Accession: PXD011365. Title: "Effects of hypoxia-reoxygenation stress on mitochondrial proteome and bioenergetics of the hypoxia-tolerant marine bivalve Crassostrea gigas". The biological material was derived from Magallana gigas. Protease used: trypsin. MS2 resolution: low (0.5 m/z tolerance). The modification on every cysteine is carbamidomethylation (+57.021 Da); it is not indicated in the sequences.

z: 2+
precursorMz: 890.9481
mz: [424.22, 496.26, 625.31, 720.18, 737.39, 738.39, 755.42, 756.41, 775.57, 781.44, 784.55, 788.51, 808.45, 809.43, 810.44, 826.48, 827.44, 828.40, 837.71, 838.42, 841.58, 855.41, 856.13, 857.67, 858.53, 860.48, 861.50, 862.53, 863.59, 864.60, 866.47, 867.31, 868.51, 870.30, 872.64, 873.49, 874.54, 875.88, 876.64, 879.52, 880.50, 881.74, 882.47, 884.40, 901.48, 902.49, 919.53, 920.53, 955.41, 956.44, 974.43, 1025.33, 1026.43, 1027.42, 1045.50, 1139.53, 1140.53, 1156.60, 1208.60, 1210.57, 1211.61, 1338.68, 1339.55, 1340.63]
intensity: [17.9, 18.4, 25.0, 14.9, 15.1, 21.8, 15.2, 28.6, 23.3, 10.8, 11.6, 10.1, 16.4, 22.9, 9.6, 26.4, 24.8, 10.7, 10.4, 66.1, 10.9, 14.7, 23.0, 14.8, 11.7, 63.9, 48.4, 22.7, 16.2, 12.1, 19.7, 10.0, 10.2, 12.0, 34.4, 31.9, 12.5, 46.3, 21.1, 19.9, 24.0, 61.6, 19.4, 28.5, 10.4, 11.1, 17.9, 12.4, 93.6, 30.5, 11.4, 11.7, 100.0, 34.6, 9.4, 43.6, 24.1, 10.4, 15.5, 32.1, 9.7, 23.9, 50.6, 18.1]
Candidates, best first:
1. VNTQQALAAGAMETFTK (confidence 99%)
Elemental formula: C76H125N21O26S
Precursor mass error: -0.5 ppm
Share of listed intensity explained: 48%
Source protein: Rhabdoid tumor deletion region protein 1 (A0A8W8N4Z9)
Location: 179-195
Measured neutral mass: 1779.882 Da
Residues whose order the peaks leave open: T3-Q4, G10-A11, T14-K17
Labelled peaks: 1026.43 (y10); 955.41 (y9); 881.74 (precursor-H2O++); 1139.53 (y11); 1027.42 (y10 iso1); 1210.57 (y12); 956.44 (y9 iso1); 756.41 (y6); 884.40 (y8); 826.48 (b8); 625.31 (y5 or b6-NH3); 1140.53 (y11 iso1); 880.50 (b9-NH3); 1338.68 (y13); 809.43 (b8-NH3 or y7-H2O); 738.39 (b7-NH3); 879.52 (b9-H2O); 496.26 (y4); 808.45 (b8-H2O); 755.42 (b7); 737.39 (b7-H2O); 784.55 (y15++); 841.58 (y16++); 1156.60 (b12); 1211.61 (y12 iso1)